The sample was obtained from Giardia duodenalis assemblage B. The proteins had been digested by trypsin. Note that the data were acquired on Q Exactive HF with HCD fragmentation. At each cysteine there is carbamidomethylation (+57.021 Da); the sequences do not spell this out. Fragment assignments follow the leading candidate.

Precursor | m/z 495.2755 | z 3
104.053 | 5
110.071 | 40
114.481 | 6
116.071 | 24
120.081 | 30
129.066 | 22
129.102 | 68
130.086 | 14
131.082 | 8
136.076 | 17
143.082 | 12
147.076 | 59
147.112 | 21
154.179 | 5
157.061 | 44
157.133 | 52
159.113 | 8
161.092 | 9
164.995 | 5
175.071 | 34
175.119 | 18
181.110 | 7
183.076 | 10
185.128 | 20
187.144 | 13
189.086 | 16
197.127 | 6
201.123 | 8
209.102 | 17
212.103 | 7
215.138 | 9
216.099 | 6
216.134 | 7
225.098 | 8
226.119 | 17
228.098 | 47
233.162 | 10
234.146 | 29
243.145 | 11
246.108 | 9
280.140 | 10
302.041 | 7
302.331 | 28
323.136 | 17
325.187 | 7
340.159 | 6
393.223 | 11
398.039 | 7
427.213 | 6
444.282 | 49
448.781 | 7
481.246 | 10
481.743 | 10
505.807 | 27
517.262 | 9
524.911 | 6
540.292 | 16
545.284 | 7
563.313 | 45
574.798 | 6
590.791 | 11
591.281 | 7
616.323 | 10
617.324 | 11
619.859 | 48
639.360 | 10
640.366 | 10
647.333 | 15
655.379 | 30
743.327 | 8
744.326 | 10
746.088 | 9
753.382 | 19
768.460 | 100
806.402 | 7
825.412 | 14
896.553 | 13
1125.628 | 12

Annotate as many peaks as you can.
mz,ion
129.10,y1-H2O+
130.09,y1-NH3+
147.08,a2+
147.11,y1+
157.06,b2-H2O+
157.13,internal AI-CO
175.07,b2+
185.13,internal AI
201.12,internal LS
212.10,internal PN
216.13,y2-H2O+
228.10,b3-H2O+
234.15,y2+
243.15,internal NK
246.11,b3+
325.19,internal PNL
444.28,y4+
448.78,y8++
505.81,y9++
563.31,y10++
617.32,b12-NH3++
619.86,y11++
655.38,y12++
768.46,y7+
896.55,y8+
1125.63,y10+

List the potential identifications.
SSAIDNKPNLPLSK (confidence 99%)

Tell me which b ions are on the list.
b2 and b3.

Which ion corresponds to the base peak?
mz=768.460; ion=y7+; description=the last 7 residues (PNLPLSK), charge 1+